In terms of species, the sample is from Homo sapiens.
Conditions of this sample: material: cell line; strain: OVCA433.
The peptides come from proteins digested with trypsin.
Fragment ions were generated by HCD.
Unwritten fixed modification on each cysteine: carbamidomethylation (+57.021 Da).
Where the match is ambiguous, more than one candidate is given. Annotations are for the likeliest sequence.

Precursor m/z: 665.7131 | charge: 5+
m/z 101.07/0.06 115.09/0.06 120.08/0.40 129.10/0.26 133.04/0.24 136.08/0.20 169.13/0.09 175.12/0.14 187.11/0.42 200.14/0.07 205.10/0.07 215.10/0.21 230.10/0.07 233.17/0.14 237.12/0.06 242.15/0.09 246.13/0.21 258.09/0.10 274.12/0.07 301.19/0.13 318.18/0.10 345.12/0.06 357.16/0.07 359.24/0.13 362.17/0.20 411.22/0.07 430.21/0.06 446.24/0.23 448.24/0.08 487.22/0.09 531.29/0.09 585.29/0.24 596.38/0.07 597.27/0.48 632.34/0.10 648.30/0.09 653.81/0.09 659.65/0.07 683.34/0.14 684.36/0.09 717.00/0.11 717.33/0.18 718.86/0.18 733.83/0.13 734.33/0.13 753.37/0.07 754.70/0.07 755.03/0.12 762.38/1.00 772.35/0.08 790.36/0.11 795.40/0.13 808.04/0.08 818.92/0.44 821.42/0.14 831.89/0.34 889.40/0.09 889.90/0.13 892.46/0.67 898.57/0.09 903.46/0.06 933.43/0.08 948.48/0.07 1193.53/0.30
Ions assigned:
imm(Q)	101.07
imm(F)	120.08
imm(C(cam))	133.04
y_1	175.12
b_2	205.10
b_3	318.18
internal PCS	345.12
internal PVC	357.16
y_6 2+	411.22
b_4	446.24
y_3	448.24
y_4	585.29
y_9 2+	597.27
y_10 2+	653.81
y_16 3+	659.65
y_5	684.36
y_18 3+	717.00
y_18 3+ isotope	717.33
y_11 2+	733.83
y_11 2+ isotope	734.33
y_19 3+	754.70
y_19 3+ isotope	755.03
b_7-H2O	772.35
b_7	790.36
y_20 3+	808.04
y_6	821.42
b_15 2+	831.89
y_14 2+	889.40
y_14 2+ isotope	889.90
y_9	1193.53
Peptide call: FGIQPCSICLGDAKDPVCLPCDHVHCLR (almost certain, 99%)
Monoisotopic mass: 3323.5130 Da | Precursor mass error: +4.8 ppm | Residues whose order the peaks leave open: F1-G2, P5-S7, G11-D12, A13-K14, P16-V17, P20-D22, C26-L27